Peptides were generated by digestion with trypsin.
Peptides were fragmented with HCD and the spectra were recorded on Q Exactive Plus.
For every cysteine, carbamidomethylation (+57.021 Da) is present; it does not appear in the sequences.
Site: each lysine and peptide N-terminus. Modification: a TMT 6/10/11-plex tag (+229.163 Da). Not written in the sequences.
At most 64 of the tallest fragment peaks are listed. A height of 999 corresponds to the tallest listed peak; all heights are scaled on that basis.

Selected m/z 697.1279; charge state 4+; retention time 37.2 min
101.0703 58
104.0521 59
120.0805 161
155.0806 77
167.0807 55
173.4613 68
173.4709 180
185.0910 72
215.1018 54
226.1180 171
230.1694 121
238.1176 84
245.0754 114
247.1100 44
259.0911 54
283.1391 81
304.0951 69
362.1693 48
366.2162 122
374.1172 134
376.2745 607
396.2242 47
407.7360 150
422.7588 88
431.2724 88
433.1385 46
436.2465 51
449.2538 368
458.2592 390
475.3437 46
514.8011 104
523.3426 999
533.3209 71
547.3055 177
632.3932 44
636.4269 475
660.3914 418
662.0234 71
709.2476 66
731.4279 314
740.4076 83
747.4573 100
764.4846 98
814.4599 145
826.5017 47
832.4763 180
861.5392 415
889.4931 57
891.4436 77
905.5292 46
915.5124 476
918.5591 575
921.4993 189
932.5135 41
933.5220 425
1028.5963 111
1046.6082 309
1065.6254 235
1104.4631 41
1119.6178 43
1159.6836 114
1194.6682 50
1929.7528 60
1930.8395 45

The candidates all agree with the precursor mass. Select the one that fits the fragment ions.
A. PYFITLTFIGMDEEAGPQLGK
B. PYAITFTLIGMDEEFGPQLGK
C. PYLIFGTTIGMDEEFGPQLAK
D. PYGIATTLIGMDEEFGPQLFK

The answer is D.

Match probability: 99%
Assignments: 376.2745 is y1, 523.3426 is y2, 636.4269 is y3, 764.4846 is y4, 861.5392 is y5, 431.2724 is y5 2+, 918.5591 is y6, 1065.6254 is y7, 533.3209 is y7 2+, 1194.6682 is y8, 547.3055 is b3, 660.3914 is b4, 731.4279 is b5, 832.4763 is b6, 933.5220 is b7, 1046.6082 is b8, 1159.6836 is b9, 747.4573 is y4-NH3, 422.7588 is y5-NH3 2+, 814.4599 is b6-H2O, 915.5124 is b7-H2O, 1028.5963 is b8-H2O, 632.3932 is a4, 905.5292 is a7, 155.0806 is internal GP, 226.1180 is internal PQ, 245.0754 is internal DE, 259.0911 is internal EE, 283.1391 is internal GPQ, 304.0951 is internal GMD, 374.1172 is internal DEE, 396.2242 is internal GPQL, 433.1385 is internal GMDE, 101.0703 is imm. Q, 104.0521 is imm. M, 120.0805 is imm. F, 230.1694 is whole tag